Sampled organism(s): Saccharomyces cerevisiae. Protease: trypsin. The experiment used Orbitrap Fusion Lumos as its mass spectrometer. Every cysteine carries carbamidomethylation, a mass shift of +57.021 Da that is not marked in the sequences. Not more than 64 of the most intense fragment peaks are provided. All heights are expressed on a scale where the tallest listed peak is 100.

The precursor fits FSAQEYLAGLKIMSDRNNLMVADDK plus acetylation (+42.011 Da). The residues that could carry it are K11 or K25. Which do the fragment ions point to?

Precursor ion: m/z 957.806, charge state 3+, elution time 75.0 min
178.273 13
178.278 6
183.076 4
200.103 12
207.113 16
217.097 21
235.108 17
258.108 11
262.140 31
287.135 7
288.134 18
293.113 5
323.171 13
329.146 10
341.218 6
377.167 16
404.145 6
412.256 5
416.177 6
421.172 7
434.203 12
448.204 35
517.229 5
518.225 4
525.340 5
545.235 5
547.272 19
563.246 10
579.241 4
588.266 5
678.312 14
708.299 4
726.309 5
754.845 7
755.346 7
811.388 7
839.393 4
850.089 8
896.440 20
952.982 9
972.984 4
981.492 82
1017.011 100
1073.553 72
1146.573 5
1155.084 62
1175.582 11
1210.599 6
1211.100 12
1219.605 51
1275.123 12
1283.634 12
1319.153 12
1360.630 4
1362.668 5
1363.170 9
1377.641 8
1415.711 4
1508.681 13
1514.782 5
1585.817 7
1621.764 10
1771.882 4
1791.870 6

On the basis of y2 at 262.140, y4 at 448.204 and y5 at 547.272, the site that fits is K11, not K25. The peptide is FSAQEYLAGLK[+42.0106]IMSDRNNLMVADDK, with the modification on K11.

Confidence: high
Annotated peaks:
200.103 internal AQ
207.113 a2
217.097 b2-H2O
235.108 b2
258.108 internal QE
262.140 y2
287.135 internal SAQ
288.134 b3-H2O
293.113 internal EY
329.146 internal AQE
341.218 internal GLK[+42.0106]
377.167 y3
412.256 internal AGLK[+42.0106]
416.177 internal SAQE
421.172 internal QEY
434.203 b4
448.204 y4
545.235 b5-H2O
547.272 y5
563.246 b5
678.312 y6
708.299 b6-H2O
726.309 b6
754.845 y13(2+)
755.346 y13(2+)+i
811.388 y14(2+)
839.393 b7
896.440 y15(2+)
952.982 y16(2+)
972.984 y17-NH3(2+)
981.492 y17(2+)
1017.011 y18(2+)
1073.553 y19(2+)
1146.573 y20-NH3(2+)
1155.084 y20(2+)
1175.582 y10
1210.599 y21-H2O(2+)
1211.100 y21-NH3(2+)
1219.605 y21(2+)
1275.123 y22-NH3(2+)
1283.634 y22(2+)
1319.153 y23(2+)
1362.668 y24(2+)
1363.170 y24(2+)+i
1377.641 y12
1508.681 y13
1621.764 y14
1791.870 y15